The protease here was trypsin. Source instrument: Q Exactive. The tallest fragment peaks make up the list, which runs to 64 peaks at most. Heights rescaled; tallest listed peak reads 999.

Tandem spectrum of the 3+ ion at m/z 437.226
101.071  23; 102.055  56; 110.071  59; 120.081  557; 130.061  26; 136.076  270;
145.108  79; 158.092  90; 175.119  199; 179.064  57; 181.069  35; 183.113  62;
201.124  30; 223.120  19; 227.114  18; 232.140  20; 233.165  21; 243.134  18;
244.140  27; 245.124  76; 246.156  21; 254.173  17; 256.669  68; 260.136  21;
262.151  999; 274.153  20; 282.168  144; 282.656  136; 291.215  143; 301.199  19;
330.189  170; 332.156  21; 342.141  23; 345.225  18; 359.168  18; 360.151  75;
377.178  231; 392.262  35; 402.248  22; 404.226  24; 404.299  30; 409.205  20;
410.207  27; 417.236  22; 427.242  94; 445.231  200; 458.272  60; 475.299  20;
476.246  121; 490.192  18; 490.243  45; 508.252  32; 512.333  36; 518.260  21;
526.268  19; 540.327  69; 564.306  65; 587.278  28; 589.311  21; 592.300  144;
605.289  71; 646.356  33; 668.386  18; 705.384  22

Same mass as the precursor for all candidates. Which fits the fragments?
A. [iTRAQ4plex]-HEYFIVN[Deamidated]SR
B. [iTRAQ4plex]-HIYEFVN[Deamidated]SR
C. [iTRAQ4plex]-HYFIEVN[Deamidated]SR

Option C, [iTRAQ4plex]-HYFIEVN[Deamidated]SR.

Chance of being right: 0.99
Explained peaks: y1 at 175.119, y2 at 262.151, y3 at 377.178, y4 at 476.246, y5 at 605.289, b1 at 282.168, b2 at 445.231, b2 2+ at 223.120, b3 at 592.300, b4 at 705.384, y1-NH3 at 158.092, y2-H2O at 244.140, y2-NH3 at 245.124, y3-H2O at 359.168, y3-NH3 at 360.151, y5-H2O at 587.278, a1 at 254.173, a2 at 417.236, a3 at 564.306, int(IE) at 243.134, imm(E) at 102.055, imm(H) at 110.071, imm(F) at 120.081, imm(Y) at 136.076, cleaved tag at 145.108